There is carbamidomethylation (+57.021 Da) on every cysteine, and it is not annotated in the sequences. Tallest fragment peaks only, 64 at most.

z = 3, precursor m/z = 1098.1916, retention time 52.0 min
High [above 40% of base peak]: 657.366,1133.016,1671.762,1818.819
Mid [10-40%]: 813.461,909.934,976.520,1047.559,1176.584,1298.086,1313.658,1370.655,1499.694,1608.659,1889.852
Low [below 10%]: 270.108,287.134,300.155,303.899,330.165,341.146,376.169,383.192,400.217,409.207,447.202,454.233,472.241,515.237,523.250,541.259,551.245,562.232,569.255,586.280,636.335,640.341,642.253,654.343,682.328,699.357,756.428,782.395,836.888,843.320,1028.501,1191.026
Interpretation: IGETANITLDPMFAFGDEGHEAYGVPGGASIR - 99%
PTMs: none; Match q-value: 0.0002
Explained peaks:
* 287.134 = internal TAN
* 300.155 = b3
* 330.165 = internal TLD
* 376.169 = internal PMF
* 383.192 = b4-H2O
* 400.217 = internal TANI
* 447.202 = internal PMFA
* 454.233 = b5-H2O
* 472.241 = b5
* 569.255 = b6-NH3
* 586.280 = b6
* 640.341 = y7-NH3
* 657.366 = y7
* 682.328 = b7-NH3
* 699.357 = b7
* 756.428 = y8
* 782.395 = b8-H2O
* 813.461 = y9
* 909.934 = y18(2+)
* 976.520 = y10
* 1047.559 = y11
* 1133.016 = y22(2+)
* 1176.584 = y12
* 1313.658 = y13
* 1370.655 = y14
* 1671.762 = y17
* 1818.819 = y18
* 1889.852 = y19

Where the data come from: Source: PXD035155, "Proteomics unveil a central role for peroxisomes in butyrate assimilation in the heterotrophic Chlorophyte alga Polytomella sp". Organism: Polytomella sp. SAG 198.80. The sample: strain: SAG 198.80; material: cells; medium: HAP medium with acetate (1 gC/L); time: exponential growth phase. Digested with trypsin. For these measurements the instrument was Q Exactive HF.